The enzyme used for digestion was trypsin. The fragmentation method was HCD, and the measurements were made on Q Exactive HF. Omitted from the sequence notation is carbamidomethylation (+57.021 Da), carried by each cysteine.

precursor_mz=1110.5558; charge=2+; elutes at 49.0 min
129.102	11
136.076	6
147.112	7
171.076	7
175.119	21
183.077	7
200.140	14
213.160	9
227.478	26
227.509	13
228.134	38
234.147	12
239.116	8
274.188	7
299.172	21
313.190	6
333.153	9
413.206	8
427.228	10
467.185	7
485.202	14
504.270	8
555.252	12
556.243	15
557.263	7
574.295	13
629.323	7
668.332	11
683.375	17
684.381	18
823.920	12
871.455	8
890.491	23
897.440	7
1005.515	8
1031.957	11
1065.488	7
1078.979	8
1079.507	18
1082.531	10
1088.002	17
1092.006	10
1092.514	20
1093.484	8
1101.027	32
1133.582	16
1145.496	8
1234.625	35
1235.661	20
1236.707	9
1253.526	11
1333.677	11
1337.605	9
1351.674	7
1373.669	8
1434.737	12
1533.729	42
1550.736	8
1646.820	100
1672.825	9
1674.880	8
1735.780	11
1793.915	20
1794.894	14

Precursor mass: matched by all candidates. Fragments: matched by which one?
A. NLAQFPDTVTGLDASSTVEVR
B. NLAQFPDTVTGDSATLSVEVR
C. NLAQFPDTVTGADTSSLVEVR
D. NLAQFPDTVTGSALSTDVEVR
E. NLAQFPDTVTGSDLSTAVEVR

Final answer: C, NLAQFPDTVTGADTSSLVEVR. Matched ions (b and y): 14 for A, 14 for B, 16 for C, 14 for D and 14 for E.

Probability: 99%
Labelled peaks: 175.119: y1, 274.188: y2, 890.491: y8, 1005.515: y9, 1133.582: y11, 1234.625: y12, 1333.677: y13, 1434.737: y14, 1646.820: y16, 823.920: y16^2, 1793.915: y17, 897.440: y17^2, 228.134: b2, 299.172: b3, 427.228: b4, 574.295: b5, 557.263: b5-NH3, 200.140: a2, 213.160: internal-LV